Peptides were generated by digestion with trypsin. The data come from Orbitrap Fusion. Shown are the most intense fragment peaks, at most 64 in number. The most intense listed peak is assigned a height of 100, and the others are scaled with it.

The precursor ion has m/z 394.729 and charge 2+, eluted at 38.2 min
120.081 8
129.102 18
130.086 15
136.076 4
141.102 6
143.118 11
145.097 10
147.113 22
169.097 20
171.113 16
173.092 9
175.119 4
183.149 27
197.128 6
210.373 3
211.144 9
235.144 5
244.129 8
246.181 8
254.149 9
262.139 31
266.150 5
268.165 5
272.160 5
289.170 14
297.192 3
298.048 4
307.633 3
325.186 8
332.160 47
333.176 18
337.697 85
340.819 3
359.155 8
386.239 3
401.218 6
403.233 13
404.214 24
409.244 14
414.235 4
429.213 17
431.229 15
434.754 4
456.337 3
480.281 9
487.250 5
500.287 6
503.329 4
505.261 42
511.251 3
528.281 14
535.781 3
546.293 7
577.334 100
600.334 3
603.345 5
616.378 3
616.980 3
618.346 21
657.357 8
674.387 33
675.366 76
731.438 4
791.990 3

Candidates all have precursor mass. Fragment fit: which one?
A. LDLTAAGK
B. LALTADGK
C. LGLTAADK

LGLTAADK, choice C. b and y ions with a match: 2 for A, 2 for B and 8 for C.

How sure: 99%
Annotation:
| m/z | ion |
|---|---|
| 147.113 | y1 |
| 262.139 | y2 |
| 333.176 | y3 |
| 404.214 | y4 |
| 505.261 | y5 |
| 618.346 | y6 |
| 675.366 | y7 |
| 171.113 | b2 |
| 129.102 | y1-H2O |
| 130.086 | y1-NH3 |
| 244.129 | y2-H2O |
| 487.250 | y5-H2O |
| 600.334 | y6-H2O |
| 657.357 | y7-H2O |
| 143.118 | a2 |
| 254.149 | internal GLT-H2O |
| 272.160 | internal GLT |
| 359.155 | internal TAAD |